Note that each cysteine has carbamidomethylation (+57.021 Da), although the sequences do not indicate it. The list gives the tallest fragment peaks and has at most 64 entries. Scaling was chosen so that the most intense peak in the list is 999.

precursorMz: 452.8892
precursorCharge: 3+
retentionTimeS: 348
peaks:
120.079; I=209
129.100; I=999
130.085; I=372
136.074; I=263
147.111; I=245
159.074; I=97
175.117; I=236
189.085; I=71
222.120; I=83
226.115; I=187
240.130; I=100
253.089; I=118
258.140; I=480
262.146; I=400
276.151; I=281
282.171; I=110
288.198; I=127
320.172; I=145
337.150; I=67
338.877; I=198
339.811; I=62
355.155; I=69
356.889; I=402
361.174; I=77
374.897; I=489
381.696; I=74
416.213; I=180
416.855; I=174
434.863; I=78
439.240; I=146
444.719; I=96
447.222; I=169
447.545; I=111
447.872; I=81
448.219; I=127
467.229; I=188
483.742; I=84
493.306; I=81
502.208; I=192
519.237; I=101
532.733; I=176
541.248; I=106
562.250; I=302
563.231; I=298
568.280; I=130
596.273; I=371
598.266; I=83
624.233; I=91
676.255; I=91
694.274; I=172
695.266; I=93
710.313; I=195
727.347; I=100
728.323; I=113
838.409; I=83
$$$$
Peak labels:
| m/z | ion |
|---|---|
| 147.111 | y1 +K |
| 276.151 | y2 +E |
| 519.237 | y4 +QD |
| 320.172 | b2 +RY |
| 467.229 | b3 +F |
| 596.273 | b4 +E |
| 710.313 | b5 +N |
| 838.409 | b6 +K |
| 483.742 | b7 2+ +Q |
| 541.248 | b8 2+ +D |
| 129.100 | y1-H2O |
| 130.085 | y1-NH3 |
| 258.140 | y2-H2O |
| 502.208 | y4-NH3 |
| 532.733 | b8-NH3 2+ |
| 439.240 | a3 |
| 568.280 | a4 |
| 120.079 | immonium F |
| 136.074 | immonium Y |
Leading candidate: RYFENKQDEK (0.99)
Mods: none | Formula: C59H89N17O20 | Calculated mass: 1355.6470 Da | Error: -0.9 ppm | Bond coverage: 8 of 9 | Precursor neutral mass: 1355.646 Da | Order taken from the database: R1-Y2

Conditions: Taxonomy: Arabidopsis thaliana. The proteins underwent trypsin digestion. Acquired on Orbitrap Exploris 480 with HCD.